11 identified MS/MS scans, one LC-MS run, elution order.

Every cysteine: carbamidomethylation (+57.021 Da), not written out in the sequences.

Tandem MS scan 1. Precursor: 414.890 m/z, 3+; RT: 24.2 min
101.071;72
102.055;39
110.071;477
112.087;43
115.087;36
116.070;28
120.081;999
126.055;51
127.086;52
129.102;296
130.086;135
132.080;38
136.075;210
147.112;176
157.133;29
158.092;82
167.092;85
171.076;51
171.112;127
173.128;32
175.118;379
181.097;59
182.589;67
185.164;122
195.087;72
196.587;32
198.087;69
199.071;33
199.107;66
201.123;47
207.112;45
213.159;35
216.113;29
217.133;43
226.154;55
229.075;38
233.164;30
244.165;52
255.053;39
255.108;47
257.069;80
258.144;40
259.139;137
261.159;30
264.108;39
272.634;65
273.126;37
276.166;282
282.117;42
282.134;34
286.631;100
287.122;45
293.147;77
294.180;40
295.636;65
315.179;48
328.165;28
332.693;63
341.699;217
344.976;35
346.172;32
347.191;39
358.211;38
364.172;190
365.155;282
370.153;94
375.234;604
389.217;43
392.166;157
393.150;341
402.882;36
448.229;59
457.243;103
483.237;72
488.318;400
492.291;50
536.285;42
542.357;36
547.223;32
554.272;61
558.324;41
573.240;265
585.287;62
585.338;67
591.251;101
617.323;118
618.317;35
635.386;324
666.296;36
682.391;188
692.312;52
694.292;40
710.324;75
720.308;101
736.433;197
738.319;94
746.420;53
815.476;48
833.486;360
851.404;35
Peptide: QSGHPTFLVTR
Chance of being right: 0.99
Explained intensity: 58%
Bond coverage: 7 of 10
Neutral mass: 1241.648 Da
Order not shown by the fragments: Q1-H4
Ion assignments: imm(F) at 120.081; y3 at 375.234; imm(H) at 110.071; y4 at 488.318; y1 at 175.118; y7 at 833.486; b4-NH3 at 393.150; y5 at 635.386; y2 at 276.166; y6 at 736.433; b4-H2O at 392.166; y2-NH3 at 259.139; int. PT-CO at 171.112; int. LV-CO at 185.164; b6-NH3 at 591.251; b7-NH3 at 738.319; int. GH-CO at 167.092; y1-NH3 at 158.092; int. GH at 195.087; int. HPTF at 483.237; a1 at 101.071; b2-H2O at 198.087; int. PT at 199.107; b6-H2O++ at 295.636; int. PT-H2O at 181.097; y7-H2O at 815.476; b3-H2O at 255.108; int. VT at 201.123; imm(R-NH3) at 112.087; int. SGH at 282.117; int. PTFLV at 558.324; int. SGH-H2O at 264.108; y3-NH3 at 358.211; int. LV at 213.159; b8-NH3 at 851.404; b2-NH3 at 199.071; int. VT-CO at 173.128; b4-H2O++ at 196.587; int. FL-CO at 233.164; int. FL at 261.159

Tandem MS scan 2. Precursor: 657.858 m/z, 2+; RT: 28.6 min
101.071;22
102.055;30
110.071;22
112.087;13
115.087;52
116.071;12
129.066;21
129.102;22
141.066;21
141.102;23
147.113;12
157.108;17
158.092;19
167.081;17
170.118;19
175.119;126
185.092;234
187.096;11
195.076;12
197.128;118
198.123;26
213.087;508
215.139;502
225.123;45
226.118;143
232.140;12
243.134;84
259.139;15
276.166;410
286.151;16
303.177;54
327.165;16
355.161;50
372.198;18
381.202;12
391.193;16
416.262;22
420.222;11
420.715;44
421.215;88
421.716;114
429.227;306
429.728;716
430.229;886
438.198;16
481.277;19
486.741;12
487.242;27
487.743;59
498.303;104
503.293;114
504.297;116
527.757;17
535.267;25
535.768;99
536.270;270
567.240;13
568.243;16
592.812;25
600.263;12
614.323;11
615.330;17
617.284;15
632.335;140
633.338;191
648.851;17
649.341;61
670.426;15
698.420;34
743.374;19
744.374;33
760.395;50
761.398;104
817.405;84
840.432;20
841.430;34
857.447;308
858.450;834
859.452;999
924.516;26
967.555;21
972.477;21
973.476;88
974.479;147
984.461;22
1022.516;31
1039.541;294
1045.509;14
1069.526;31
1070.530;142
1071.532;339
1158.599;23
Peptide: RLLDSLPEDTR
Chance of being right: 0.90
Explained intensity: 14%
Bond coverage: 7 of 10
Neutral mass: 1313.701 Da
Order not shown by the fragments: L3-D4, S5-L6, P7-E8
Ion assignments: y2 at 276.166; b9 at 1039.541; y1 at 175.119; b4 at 498.303; y7 at 817.405; precursor-NH3++ at 649.341; b6 at 698.420; b9-NH3 at 1022.516; imm(E) at 102.055; b8 at 924.516; y10 at 1158.599; b4-NH3 at 481.277; y1-NH3 at 158.092; y1-H2O at 157.108; precursor-H2O++ at 648.851; y3 at 391.193; y2-NH3 at 259.139; y5 at 617.284; a6 at 670.426; y9 at 1045.509; imm(R-NH3) at 112.087; y5-NH3 at 600.263
Likely interfering peptide: ELPDPQESIQR/2 at m/z 656.33, with b2 at 243.134; y2 at 303.177; y3 at 416.262; y4 at 503.293; y5 at 632.335; y6 at 760.395; y7 at 857.447; y8 at 972.477; y9 at 1069.526

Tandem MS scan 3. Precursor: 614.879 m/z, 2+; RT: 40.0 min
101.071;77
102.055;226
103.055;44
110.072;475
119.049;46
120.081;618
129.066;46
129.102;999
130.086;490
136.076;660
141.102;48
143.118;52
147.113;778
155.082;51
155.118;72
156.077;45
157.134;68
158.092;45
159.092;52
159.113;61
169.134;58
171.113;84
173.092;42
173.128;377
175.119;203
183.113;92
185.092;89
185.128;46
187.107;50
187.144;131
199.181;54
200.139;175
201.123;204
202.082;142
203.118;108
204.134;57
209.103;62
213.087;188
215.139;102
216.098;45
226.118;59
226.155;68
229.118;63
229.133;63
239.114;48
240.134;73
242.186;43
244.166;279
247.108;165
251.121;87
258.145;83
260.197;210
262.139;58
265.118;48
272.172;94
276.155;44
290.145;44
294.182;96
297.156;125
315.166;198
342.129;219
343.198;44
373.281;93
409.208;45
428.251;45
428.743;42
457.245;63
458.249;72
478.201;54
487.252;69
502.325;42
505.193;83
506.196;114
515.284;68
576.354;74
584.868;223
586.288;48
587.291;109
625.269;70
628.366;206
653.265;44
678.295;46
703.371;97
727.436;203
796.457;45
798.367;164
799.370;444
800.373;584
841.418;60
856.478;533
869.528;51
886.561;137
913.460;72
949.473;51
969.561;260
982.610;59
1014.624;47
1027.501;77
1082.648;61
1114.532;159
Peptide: EKEKLVELLK
Chance of being right: 0.90
Explained intensity: 31%
Bond coverage: 7 of 9
Neutral mass: 1227.743 Da
Order not shown by the fragments: E1-K2, E3-K4
Ion assignments: y1-H2O at 129.102; y1 at 147.113; b7 at 856.478; y1-NH3 at 130.086; b8 at 969.561; a1 at 102.055; y2 at 260.197; b5 at 628.366; b6 at 727.436; y3 at 373.281; b2 at 258.145; b2-H2O at 240.134; b4 at 515.284; b9 at 1082.648; y2-H2O at 242.186; b7++ at 428.743; y4 at 502.325
Likely interfering peptide: ISNIPDEYFK/2 at m/z 613.31, with b2 at 201.123; y2 at 294.182; b3 at 315.166; b4 at 428.251; y3 at 457.245; y4 at 586.288; y6 at 798.367

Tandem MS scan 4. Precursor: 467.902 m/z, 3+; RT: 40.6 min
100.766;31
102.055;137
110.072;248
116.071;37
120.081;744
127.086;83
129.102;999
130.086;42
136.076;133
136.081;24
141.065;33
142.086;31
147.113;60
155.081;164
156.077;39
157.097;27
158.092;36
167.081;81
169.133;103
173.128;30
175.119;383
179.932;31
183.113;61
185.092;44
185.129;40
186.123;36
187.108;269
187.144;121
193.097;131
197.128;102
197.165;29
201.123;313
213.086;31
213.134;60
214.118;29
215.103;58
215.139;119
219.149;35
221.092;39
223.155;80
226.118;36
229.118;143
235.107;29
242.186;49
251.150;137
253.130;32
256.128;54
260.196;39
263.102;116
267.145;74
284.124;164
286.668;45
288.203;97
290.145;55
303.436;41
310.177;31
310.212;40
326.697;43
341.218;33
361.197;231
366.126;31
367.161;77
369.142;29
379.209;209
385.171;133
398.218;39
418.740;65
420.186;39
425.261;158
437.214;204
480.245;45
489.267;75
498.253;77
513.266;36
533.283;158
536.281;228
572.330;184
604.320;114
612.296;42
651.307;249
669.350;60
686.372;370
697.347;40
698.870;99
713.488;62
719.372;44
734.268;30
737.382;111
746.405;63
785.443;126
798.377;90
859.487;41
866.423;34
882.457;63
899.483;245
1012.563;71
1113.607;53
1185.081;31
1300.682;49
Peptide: HIQPGAFDVFDR
Chance of being right: 0.99
Explained intensity: 32%
Bond coverage: 9 of 11
Neutral mass: 1400.684 Da
Order not shown by the fragments: H1-I2, P4-G5
Ion assignments: imm(F) at 120.081; y1 at 175.119; y5 at 651.307; imm(H) at 110.072; b3-H2O at 361.197; y4 at 536.281; b3 at 379.209; y3 at 437.214; b5 at 533.283; b2 at 251.150; b6 at 604.320; y6 at 798.377; a2 at 223.155; b5++ at 267.145; y2 at 290.145; y3-NH3 at 420.186; y1-NH3 at 158.092; int. PGA at 226.118; b8 at 866.423
Likely interfering peptide: VELKPGETLNVNFHLR/4 at m/z 467.26, with b2 at 229.118; y2 at 288.203; y3 at 425.261; y4 at 572.330; y5 at 686.372; y6 at 785.443; y7 at 899.483; y8 at 1012.563

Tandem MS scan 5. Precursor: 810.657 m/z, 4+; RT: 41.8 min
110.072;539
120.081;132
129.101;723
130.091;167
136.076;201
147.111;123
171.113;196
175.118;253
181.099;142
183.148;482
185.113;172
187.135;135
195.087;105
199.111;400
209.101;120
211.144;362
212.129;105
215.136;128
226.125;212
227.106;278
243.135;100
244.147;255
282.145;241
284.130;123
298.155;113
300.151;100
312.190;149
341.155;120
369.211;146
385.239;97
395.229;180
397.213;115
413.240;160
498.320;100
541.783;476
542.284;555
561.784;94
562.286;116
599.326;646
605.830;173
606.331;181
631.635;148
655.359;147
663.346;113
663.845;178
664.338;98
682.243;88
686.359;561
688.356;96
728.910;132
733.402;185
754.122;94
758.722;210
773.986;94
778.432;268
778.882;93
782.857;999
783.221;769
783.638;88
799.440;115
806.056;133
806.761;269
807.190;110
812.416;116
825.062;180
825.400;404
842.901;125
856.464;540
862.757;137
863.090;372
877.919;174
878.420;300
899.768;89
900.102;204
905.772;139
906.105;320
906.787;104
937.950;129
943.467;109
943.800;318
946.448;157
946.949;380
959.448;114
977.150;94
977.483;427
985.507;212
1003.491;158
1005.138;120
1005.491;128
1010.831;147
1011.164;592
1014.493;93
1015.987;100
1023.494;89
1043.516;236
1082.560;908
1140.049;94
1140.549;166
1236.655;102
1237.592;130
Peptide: LPTTLELGHCIIHAENDDKPEGLSPNVNR
Chance of being right: 0.99
Explained intensity: 34%
Bond coverage: 15 of 28
Neutral mass: 3238.599 Da
Order not shown by the fragments: L1-P2, L5-C10, A14-D17, P25-N28
Ion assignments: y10 at 1082.560; y5 at 599.326; y6 at 686.359; int. PTTLE at 542.284; y8 at 856.464; imm(H) at 110.072; a2 at 183.148; y10++ at 541.783; b2 at 211.144; y16++ iso1 at 878.420; y1 at 175.118; y9 at 985.507; y11++ iso1 at 606.331; b4-H2O at 395.229; y12++ iso1 at 663.845; y16++ at 877.919; y11++ at 605.830; b4 at 413.240; y17++ at 946.448; b3 at 312.190; b10++ iso1 at 562.286; y7 at 799.440; y12++ at 663.346; b10++ at 561.784

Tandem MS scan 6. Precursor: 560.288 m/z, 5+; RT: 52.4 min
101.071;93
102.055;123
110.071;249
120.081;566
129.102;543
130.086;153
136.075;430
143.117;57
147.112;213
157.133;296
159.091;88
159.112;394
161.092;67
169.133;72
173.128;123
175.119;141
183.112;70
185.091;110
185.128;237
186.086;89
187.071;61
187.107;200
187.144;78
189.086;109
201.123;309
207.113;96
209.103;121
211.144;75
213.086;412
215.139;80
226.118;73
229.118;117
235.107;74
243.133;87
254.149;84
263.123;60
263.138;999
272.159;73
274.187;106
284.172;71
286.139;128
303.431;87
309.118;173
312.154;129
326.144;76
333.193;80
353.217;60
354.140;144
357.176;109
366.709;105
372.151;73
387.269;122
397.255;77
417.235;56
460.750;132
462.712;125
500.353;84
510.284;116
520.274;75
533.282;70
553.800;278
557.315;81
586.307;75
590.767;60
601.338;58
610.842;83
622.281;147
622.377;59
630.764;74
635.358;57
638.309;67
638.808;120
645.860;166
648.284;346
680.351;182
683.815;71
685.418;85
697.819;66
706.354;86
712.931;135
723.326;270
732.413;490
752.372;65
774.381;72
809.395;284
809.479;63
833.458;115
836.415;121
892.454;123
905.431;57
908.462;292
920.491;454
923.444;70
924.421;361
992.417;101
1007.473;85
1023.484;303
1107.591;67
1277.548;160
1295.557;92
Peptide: EGANPGFHEAIGDVLALSVSTPTHLHK
Chance of being right: 0.99
Explained intensity: 36%
Bond coverage: 15 of 26
Neutral mass: 2796.404 Da
Order not shown by the fragments: E1-G2, A3-N4, P5-G12, A16-L17, T23-H24
Ion assignments: imm(F) at 120.081; y1-H2O at 129.102; y6 at 732.413; y8 at 920.491; b13++ at 648.284; y10++ at 553.800; imm(H) at 110.071; y1 at 147.112; y12++ at 645.860; b13-H2O at 1277.548; y1-NH3 at 130.086; b4-H2O at 354.140; y8++ at 460.750; int. IGD at 286.139; a1 at 102.055; y9++ at 510.284; y7 at 833.458; int. AIGD at 357.176; y6++ at 366.709; b10-H2O at 992.417; b13 at 1295.557; int. ALS-H2O at 254.149; y3 at 397.255; int. PTHLH at 586.307; b4 at 372.151; int. ALS at 272.159; y2 at 284.172; b14++ at 697.819; b2 at 187.071; b12++ at 590.767; y11-H2O++ at 601.338; y5 at 635.358; y7++ at 417.235
Likely interfering peptide: YAASSYLSLTSSDWK/3 at m/z 560.27, with b2 at 235.107; y2 at 333.193; y5 at 622.281; y6 at 723.326; y7 at 836.415; y8 at 923.444

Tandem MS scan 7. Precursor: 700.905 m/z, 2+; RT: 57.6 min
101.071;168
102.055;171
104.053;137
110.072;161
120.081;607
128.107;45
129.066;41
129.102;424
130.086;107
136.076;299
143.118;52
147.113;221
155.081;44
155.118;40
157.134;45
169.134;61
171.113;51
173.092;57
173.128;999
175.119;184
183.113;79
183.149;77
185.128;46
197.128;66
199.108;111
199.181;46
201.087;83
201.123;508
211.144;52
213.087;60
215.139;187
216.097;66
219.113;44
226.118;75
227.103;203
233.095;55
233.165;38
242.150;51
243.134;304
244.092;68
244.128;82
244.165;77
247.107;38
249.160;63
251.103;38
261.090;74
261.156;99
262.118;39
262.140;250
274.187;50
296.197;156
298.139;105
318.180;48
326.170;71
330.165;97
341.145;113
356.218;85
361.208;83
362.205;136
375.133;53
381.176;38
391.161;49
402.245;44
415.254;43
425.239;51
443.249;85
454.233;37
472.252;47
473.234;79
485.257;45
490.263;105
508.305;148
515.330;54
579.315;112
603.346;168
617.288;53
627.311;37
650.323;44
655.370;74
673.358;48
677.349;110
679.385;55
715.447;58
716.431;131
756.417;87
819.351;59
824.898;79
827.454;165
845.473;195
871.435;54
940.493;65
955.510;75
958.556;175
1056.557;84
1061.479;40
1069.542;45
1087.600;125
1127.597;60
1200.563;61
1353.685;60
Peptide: LSLEIEILQTNK
Chance of being right: 0.99
Explained intensity: 42%
Bond coverage: 10 of 11
Neutral mass: 1399.795 Da
Order not shown by the fragments: L1-S2
Ion assignments: a2 at 173.128; b2 at 201.123; y1-H2O at 129.102; y1 at 147.113; y7 at 845.473; y8 at 958.556; imm(E) at 102.055; y5 at 603.346; imm(Q) at 101.071; b3-H2O at 296.197; y3 at 362.205; y6 at 716.431; y9 at 1087.600; y1-NH3 at 130.086; y4 at 490.263; y2 at 261.156; int. SLE at 330.165; int. LEI at 356.218; b4 at 443.249; y2-NH3 at 244.128; y4-NH3 at 473.234; b2-H2O at 183.113; b4-H2O at 425.239; y4-H2O at 472.252; int. LEIE at 485.257; a4 at 415.254

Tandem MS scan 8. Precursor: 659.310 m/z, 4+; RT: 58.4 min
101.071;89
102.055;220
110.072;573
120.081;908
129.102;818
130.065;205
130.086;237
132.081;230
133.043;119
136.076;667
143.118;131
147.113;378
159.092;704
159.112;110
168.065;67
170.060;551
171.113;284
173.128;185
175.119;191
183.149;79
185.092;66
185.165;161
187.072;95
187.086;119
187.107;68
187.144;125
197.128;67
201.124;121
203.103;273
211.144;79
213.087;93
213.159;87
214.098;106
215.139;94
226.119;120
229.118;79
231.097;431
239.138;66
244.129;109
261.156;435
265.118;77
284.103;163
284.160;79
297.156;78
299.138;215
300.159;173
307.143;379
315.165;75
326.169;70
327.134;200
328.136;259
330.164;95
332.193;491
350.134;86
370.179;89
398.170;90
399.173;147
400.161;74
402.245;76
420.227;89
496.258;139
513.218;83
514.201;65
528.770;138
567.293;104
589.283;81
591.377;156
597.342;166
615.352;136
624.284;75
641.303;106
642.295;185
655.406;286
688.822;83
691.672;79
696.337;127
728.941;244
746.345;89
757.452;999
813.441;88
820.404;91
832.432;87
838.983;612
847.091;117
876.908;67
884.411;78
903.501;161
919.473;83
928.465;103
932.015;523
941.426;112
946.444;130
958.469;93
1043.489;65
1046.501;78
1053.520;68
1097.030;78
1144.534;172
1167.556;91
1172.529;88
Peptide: WNFDNRPYIFHGEYVEFLCK
Chance of being right: 0.90
Explained intensity: 32%
Bond coverage: 9 of 19
Neutral mass: 2633.211 Da
Order not shown by the fragments: W1-N2, F3-F10, G12-E13, Y14-V15
Ion assignments: imm(F) at 120.081; y1-H2O at 129.102; imm(W) at 159.092; imm(Y) at 136.076; imm(H) at 110.072; y2 at 307.143; y1 at 147.113; y1-NH3 at 130.086; imm(E) at 102.055; y9 at 1144.534; b2-NH3 at 284.103; y5 at 696.337; imm(C(cam)) at 133.043; y10++ at 641.303; y4 at 567.293; y7 at 958.469; y18++ at 1167.556; y3 at 420.227; int. GEY at 350.134

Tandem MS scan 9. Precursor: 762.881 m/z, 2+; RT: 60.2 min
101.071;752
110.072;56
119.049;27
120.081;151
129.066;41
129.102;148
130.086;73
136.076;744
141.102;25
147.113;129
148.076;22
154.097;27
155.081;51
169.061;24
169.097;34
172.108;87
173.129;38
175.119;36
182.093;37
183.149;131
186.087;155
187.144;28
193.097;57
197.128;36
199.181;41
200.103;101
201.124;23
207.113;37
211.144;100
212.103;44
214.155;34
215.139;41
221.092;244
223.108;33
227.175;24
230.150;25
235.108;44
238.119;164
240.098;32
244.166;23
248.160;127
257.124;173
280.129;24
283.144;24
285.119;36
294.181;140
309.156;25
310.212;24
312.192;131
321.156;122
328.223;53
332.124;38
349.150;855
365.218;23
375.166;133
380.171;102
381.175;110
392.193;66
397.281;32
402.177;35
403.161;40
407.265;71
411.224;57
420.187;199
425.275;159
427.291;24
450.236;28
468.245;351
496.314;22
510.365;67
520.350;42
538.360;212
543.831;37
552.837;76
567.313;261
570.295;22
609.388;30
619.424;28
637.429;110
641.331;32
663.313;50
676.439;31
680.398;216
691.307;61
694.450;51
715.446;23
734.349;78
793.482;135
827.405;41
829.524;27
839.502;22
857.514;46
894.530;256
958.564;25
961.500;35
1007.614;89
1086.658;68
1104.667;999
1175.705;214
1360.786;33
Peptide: QLDQNVWAFEFK
Chance of being right: 0.90
Explained intensity: 14%
Bond coverage: 5 of 11
Neutral mass: 1523.747 Da
Order not shown by the fragments: Q1-V6, F9-E10
Ion assignments: a1 at 101.071; imm(F) at 120.081; y1-H2O at 129.102; y2 at 294.181; y1 at 147.113; y1-NH3 at 130.086; y6 at 827.405; a2 at 214.155; y5 at 641.331; y4 at 570.295

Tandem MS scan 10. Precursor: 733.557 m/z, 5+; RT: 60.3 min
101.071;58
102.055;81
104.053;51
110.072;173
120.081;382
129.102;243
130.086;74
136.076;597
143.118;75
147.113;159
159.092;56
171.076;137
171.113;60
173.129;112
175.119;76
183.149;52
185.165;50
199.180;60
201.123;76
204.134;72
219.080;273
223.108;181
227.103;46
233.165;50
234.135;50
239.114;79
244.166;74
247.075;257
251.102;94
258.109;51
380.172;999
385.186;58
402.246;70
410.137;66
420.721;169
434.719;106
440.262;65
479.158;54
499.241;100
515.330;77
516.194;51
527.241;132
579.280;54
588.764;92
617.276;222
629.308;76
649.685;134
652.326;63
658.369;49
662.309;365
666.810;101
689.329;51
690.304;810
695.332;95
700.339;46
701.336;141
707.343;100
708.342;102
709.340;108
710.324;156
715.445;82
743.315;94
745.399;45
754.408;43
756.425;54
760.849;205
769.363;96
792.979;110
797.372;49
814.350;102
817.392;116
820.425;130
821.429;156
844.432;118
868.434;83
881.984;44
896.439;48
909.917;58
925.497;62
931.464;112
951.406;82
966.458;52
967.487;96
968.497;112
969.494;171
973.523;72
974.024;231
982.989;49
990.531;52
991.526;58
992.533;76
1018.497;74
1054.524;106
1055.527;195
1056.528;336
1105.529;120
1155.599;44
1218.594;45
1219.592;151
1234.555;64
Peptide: AGEEEPLAVAWSTHGPADLVLTSVGPQHAGTYSCR
Chance of being right: 0.99
Explained intensity: 20%
Bond coverage: 16 of 34
Neutral mass: 3662.749 Da
Order not shown by the fragments: A1-E3, P6-A8, A10-D18, P26-Q27, G30-C34
Ion assignments: imm(Y) at 136.076; y11++ at 617.276; y14++ at 760.849; imm(H) at 110.072; y13++ at 710.324; y15++ at 817.392; y7 at 814.350; y12++ at 666.810; y6 at 743.315; y10++ at 588.764; y8 at 951.406; imm(E) at 102.055; y1 at 175.119; b18++ at 909.917; a2 at 101.071; imm(W) at 159.092; b19++ at 966.458; b5 at 516.194; b3 at 258.109; b8 at 797.372; b9 at 896.439
Likely interfering peptide: DMYSFLQDM(ox)GLK/2 at m/z 732.33, with y1 at 147.113; b2 at 247.075; b3 at 410.137; y5 at 579.280; y6 at 707.343; y7 at 820.425; y8 at 967.487; y9 at 1054.524

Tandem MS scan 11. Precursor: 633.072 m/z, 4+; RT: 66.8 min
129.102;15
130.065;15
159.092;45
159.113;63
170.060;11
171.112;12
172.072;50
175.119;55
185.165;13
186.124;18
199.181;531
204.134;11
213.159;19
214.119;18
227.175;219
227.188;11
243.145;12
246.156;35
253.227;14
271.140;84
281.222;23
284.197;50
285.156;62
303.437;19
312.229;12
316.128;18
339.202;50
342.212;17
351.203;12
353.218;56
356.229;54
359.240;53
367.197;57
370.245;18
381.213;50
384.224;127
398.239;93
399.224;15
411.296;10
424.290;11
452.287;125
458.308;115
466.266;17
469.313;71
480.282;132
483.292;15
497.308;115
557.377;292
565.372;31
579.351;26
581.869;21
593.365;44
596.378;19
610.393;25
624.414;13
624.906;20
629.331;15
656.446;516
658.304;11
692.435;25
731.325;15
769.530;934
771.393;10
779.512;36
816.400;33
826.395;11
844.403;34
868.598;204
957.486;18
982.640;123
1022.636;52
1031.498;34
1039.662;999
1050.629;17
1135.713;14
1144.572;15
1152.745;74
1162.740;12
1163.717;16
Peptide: SVDGKEDLIWELLSQAQEHFGK
Chance of being right: 0.90
Explained intensity: 5%
Bond coverage: 9 of 21
Neutral mass: 2528.259 Da
Order not shown by the fragments: S1-D7, W10-E11, S14-Q15, A16-H19, G21-K22
Ion assignments: a2 at 159.113; imm(W) at 159.092; b8 at 844.403; y9 at 1031.498; y7 at 816.400; y2-H2O at 186.124; b9 at 957.486; y11++ at 629.331; y1-H2O at 129.102; b7 at 731.325; y10 at 1144.572; y3 at 351.203; y2 at 204.134; b8-H2O at 826.395
Likely interfering peptide: LLGNVLVVVLAR/2 at m/z 633.42, with y1 at 175.119; b2 at 227.175; y2 at 246.156; b3 at 284.197; y3 at 359.240; b4 at 398.239; y4 at 458.308; b5 at 497.308; y5 at 557.377; b6 at 610.393; y6 at 656.446; y7 at 769.530; y8 at 868.598; y9 at 982.640; y10 at 1039.662; y11 at 1152.745

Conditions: The protease used was trypsin. MS/MS acquired on Q Exactive HF-X.